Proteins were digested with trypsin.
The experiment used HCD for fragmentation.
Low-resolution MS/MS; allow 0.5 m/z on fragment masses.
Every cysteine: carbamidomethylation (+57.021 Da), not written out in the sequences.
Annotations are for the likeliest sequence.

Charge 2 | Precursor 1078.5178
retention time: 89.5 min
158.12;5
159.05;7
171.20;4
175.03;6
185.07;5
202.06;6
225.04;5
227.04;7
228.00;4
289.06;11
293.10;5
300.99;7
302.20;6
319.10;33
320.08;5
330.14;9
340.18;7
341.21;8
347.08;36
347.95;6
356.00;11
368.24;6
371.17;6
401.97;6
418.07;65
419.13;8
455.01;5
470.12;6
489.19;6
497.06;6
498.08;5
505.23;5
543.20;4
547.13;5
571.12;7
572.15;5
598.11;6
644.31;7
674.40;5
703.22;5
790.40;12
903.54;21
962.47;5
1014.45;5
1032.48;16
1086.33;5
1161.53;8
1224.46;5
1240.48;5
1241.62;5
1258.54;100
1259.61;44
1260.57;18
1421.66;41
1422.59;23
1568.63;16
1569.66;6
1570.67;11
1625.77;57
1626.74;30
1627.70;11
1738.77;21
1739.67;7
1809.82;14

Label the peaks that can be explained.
y1 +R = 175.03 | y3 +WQ = 489.19 | y5 +LT = 703.22 | y6 +S = 790.40 | y7 +I = 903.54 | y8 +E = 1032.48 | y9 +E = 1161.53 | y10 +P = 1258.54 | y11 +Y = 1421.66 | y12 +F = 1568.63 | y13 +G = 1625.77 | y14 +L = 1738.77 | y15 +A = 1809.82 | b2 +CW = 347.08 | b3 +A = 418.07 | y1-NH3 = 158.12 | y8-H2O = 1014.45 | y10-H2O = 1240.48 | y10-NH3 = 1241.62 | a2 = 319.10 | W immonium = 159.05 | b3 isotope = 419.13 | y10 isotope = 1259.61 | y11 isotope = 1422.59 | y12 isotope = 1569.66 | y13 isotope = 1626.74 | y14 isotope = 1739.67

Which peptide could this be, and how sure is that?
CWALGFYPEEISLTWQR 0.99